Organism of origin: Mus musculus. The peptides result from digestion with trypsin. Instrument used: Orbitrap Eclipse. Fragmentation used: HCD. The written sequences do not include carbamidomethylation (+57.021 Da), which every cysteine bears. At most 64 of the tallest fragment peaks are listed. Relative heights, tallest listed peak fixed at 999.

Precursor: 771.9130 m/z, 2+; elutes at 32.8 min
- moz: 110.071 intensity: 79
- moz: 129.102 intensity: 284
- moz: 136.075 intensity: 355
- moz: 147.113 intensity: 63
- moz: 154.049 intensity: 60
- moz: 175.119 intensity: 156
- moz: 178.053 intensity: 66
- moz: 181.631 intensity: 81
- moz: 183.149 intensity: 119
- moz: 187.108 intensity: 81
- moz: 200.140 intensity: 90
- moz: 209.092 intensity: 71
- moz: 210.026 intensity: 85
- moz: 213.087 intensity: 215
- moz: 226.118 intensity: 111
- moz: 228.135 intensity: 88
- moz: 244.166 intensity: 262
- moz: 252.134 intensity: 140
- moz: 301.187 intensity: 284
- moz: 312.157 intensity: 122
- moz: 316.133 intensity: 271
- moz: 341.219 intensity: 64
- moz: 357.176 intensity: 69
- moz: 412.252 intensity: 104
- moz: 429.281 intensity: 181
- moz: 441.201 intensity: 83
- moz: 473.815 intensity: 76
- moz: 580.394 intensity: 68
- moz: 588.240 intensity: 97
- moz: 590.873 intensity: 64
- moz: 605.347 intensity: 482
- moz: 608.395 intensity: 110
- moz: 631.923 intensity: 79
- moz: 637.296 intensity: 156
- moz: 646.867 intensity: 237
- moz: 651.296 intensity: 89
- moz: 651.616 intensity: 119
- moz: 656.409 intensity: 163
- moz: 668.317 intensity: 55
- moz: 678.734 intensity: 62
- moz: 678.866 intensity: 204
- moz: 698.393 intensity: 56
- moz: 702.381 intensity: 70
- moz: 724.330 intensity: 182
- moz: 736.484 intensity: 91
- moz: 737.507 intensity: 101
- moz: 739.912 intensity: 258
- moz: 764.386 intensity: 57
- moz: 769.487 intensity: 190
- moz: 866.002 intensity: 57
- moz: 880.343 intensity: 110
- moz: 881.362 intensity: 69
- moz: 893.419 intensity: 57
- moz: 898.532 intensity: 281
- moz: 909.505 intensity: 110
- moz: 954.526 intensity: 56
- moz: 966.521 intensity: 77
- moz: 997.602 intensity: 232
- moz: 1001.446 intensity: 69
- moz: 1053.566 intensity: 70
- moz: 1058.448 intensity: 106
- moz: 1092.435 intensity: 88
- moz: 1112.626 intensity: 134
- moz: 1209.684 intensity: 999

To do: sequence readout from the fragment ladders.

Converting the precursor at m/z 771.9130 (2+) to neutral mass gives 1541.811 Da.

y-ion series, C-terminus onward, starting at 19.018 (water plus a proton):
y1 147.113: +128.095 = K
y2 244.166: +97.053 = P
y3 301.187: +57.021 = G
y4 429.281: +128.094 = K
y6 656.409: +227.128 = a gap that could be A + R, or L/I + N, or Q + V
y7 769.487: +113.078 = L/I
y8 898.532: +129.045 = E
y9 997.602: +99.070 = V
y10 1112.626: +115.024 = D
y11 1209.684: +97.058 = P
Spacing between the final y ion and MH+: 333.13 = a gap that could be F + W

Sequence with mass gaps: <333.13>PDVEL<227.128>KGPK. Leu and Ile weigh the same, so both are written L.

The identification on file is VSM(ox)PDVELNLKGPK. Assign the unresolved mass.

- VSM(ox): calculated 333.136, observed 333.13
- NL: calculated 227.127, observed 227.128
Its calculated mass is 1541.812 Da, and the precursor gives 1541.811.

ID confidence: very strong, 99%
Interpreted peaks: 1209.684: y11 | 605.347: y11(2+) | 129.102: y1-18 | 301.187: y3 | 898.532: y8 | 316.133: b3-18 | 244.166: y2 | 739.912: precursor-64(2+) | 646.867: y12-64(2+) | 997.602: y9 | 213.087: PD internal | 678.866: y12(2+) | 769.487: y7 | 429.281: y4 | 656.409: y6 | 1112.626: y10 | 312.157: PDV internal | 412.252: y4-17 | 200.140: LN-28 internal | 228.135: LN internal | 441.201: PDVE internal | 187.108: b2 | 357.176: ELN internal | 341.219: LNL internal | 147.113: y1